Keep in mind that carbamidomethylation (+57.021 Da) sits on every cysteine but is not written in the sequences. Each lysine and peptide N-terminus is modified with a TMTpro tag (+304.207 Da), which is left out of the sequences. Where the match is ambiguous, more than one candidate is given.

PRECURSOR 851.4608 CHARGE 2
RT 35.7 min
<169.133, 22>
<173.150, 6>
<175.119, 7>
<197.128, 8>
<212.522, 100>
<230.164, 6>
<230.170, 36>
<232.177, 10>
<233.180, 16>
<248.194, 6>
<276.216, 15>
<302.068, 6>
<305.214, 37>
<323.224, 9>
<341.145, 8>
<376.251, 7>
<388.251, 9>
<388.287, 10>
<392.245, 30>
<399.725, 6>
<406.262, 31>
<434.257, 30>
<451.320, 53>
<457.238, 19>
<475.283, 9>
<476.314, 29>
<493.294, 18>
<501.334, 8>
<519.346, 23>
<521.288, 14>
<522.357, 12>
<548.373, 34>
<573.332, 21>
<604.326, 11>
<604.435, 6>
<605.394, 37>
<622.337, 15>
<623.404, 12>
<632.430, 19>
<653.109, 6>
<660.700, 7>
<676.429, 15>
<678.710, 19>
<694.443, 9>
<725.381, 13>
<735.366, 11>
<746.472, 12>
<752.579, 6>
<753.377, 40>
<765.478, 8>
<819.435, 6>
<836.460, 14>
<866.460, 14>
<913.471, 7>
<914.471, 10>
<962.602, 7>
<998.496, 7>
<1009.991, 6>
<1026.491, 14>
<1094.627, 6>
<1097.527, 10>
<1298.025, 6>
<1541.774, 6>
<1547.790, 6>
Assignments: 451.320 -> y1 +K; 548.373 -> y2 +P; 605.394 -> y3 +G; 676.429 -> y4 +A; 836.460 -> y5 +C; 434.257 -> b1 +E; 521.288 -> b2 +S; 622.337 -> b3 +T; 753.377 -> b4 +M; 866.460 -> b5 +I; 1026.491 -> b6 +C; 1097.527 -> b7 +A; 819.435 -> y5-NH3; 604.326 -> b3-H2O; 735.366 -> b4-H2O; 406.262 -> a1; 493.294 -> a2; 725.381 -> a4; 998.496 -> a6; 305.214 -> intact tag
Best candidate: ESTMICAGPK (very high)
Modifications: only the fixed ones
Formula: C60[13C]14H126N14[15N]4O22S2
Monoisotopic mass: 1700.9087 Da
Matched intensity: 42%
Bond coverage: 9 of 9
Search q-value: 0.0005
Organism: Rattus norvegicus
Order not shown by the fragments: none

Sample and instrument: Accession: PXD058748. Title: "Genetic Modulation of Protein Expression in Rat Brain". The sample material stems from Rattus norvegicus. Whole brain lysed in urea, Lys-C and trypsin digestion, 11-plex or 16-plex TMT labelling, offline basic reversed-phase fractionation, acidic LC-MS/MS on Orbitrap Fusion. Experimental condition: material: whole brain. Peptides were produced with trypsin as the protease. Fragmentation: HCD; instrument: Orbitrap Fusion.